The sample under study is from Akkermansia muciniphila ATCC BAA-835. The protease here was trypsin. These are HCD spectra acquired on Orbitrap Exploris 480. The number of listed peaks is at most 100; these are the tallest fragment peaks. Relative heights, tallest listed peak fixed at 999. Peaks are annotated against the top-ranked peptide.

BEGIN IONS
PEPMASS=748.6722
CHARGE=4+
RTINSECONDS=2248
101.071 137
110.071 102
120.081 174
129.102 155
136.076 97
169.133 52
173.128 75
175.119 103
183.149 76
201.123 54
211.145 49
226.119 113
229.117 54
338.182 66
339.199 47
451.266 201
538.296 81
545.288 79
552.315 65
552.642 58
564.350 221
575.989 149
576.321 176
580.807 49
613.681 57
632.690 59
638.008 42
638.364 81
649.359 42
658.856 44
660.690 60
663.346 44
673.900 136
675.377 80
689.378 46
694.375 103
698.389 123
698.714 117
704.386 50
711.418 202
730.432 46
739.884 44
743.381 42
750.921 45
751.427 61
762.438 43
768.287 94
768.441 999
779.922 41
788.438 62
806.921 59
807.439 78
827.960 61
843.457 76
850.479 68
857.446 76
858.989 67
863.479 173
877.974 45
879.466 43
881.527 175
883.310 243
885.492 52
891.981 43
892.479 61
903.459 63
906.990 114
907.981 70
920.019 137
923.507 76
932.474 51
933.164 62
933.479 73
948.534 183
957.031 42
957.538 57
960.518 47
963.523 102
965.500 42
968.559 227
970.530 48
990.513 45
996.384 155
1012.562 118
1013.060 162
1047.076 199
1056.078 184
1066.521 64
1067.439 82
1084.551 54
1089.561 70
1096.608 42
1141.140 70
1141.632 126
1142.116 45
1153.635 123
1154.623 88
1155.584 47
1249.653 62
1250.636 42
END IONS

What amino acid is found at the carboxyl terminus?
Arginine (R).

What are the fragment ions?
768.441 [y6]; 968.559 [y8]; 564.350 [y4]; 711.418 [y5]; 451.266 [y3]; 1047.076 [b19-H2O++]; 1056.078 [b19++]; 948.534 [b17++]; 576.321 [b15+++ 13C]; 881.527 [y7]; 120.081 [immonium F]; 863.479 [b15++]; 1013.060 [b18++ 13C]; 575.989 [b15+++]; 920.019 [b16++]; 101.071 [immonium Q]; 1141.632 [b21++ 13C]; 1153.635 [y10]; 1012.562 [b18++]; 226.119 [PQ internal]; 175.119 [y1]; 110.071 [immonium H]; 136.076 [immonium Y]; 675.377 [b18+++]; 183.149 [a2]; 173.128 [SL-CO internal]; 1141.140 [b21++]; 338.182 [y2]; 552.315 [b14+++]; 827.960 [b14++]; 632.690 [b17+++]; 613.681 [b16+++]; 201.123 [SL internal]; 885.492 [b24+++]; 704.386 [b19+++]; 211.145 [b2]; 339.199 [b3]; 1096.608 [y9]

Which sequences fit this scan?
#1 LPQPVIRKEPVHMEALGQSLGFILYR	confident

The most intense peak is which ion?
mz=768.441; ion=y6; description=the last 6 residues (GFILYR), charge 1+

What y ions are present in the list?
y1, y2, y3, y4, y5, y6, y7, y8, y9 and y10.

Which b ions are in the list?
b2, b3, b14, b15, b16, b17, b18, b19, b21 and b24.